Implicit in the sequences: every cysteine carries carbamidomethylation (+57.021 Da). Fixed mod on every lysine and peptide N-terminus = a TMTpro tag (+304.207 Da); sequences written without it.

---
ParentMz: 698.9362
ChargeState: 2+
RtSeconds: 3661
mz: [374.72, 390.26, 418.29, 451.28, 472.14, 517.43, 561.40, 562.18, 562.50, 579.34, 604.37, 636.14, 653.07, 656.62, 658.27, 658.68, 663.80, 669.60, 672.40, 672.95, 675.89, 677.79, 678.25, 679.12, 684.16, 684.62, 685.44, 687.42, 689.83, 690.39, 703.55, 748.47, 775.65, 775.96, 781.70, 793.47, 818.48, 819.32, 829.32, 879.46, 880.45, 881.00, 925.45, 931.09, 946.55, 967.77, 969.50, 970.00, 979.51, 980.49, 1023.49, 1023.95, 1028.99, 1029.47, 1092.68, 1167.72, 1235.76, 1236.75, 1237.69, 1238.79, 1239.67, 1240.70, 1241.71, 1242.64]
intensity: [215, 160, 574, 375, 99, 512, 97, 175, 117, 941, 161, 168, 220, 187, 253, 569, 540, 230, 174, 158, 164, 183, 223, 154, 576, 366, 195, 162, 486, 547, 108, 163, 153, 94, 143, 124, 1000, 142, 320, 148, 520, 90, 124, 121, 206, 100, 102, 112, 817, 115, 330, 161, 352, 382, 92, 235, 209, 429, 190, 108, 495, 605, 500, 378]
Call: IVSVDQK
Posterior probability: 0.99
Modifications: only the fixed ones
Molecular formula: C50[13C]14H111N11[15N]4O18
Error: -0.3 ppm
Explained intensity: 35%
Cleavages seen: 6 of 6
Taxon: Streptomyces formicae
Marked peaks: 390.26 is a1, 418.29 is b1, 451.28 is y1, 517.43 is b2, 561.40 is y2-18, 579.34 is y2, 604.37 is b3, 689.83 is parent-18^2, 703.55 is b4, 793.47 is y4, 818.48 is b5, 819.32 is b5 iso1, 880.45 is y5, 946.55 is b6, 979.51 is y6, 980.49 is y6 iso1

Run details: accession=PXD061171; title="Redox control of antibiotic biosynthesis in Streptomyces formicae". The sample was taken from Streptomyces formicae. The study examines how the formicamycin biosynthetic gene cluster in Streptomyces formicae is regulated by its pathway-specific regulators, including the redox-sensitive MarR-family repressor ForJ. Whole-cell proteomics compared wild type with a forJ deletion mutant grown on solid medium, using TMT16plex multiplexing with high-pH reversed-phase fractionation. Sample details: material: whole-cell biomass; medium: SFM agar; time: 5 days growth. The digesting enzyme was trypsin. Instrument = Orbitrap Eclipse; fragmentation = CID. The fragment scans are low resolution (about ±0.5 m/z).